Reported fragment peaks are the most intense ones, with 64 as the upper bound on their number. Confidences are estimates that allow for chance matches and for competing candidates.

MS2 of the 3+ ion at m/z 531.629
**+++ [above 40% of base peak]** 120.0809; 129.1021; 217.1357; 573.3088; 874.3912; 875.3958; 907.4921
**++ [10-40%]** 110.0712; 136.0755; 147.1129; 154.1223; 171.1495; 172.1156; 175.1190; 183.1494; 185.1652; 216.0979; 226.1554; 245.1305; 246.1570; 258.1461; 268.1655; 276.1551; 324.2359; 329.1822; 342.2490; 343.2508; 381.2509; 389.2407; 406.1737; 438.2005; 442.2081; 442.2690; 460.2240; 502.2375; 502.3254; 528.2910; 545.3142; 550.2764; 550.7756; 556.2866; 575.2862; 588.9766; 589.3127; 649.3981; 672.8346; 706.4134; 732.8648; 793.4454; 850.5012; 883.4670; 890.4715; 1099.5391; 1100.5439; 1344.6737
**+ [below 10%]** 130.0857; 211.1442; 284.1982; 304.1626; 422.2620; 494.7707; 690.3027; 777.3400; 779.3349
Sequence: MLTNLINSGFILEK (confident)
Chemical formula: C72H121N17O21S
Theoretical neutral mass: 1591.8644 Da
Bonds covered: 11 of 13
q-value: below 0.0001
Source protein: Glutamine synthetase (glnA1, P9WN39)
Order not fixed by the main ion series: M1-L2, T3-N4
Fragment ions:
147.1129	y1
276.1551	y2
389.2407	y3
502.3254	y4
649.3981	y5
706.4134	y6
793.4454	y7
907.4921	y8
245.1305	b2
460.2240	b4
573.3088	b5
129.1021	y1-H2O
130.0857	y1-NH3
258.1461	y2-H2O
890.4715	y8-NH3
442.2081	b4-H2O
556.2866	b5-NH3
217.1357	a2
545.3142	a5
329.1822	internal LTN
406.1737	internal NSGF
442.2690	internal LTNL
120.0809	immonium F
Apparently also in the isolation window: FPLGLIHPFPKPSDAEEAR (4+, m/z 531.03): y1 175.1190, y2 246.1570, y6 690.3027, y7 777.3400, y8 874.3912, y10 1099.5391

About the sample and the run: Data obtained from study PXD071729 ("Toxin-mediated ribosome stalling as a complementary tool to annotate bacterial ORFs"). Sample: Mycobacterium tuberculosis H37Rv. The proteins had been digested by trypsin. The experiment used Orbitrap Eclipse as its mass spectrometer.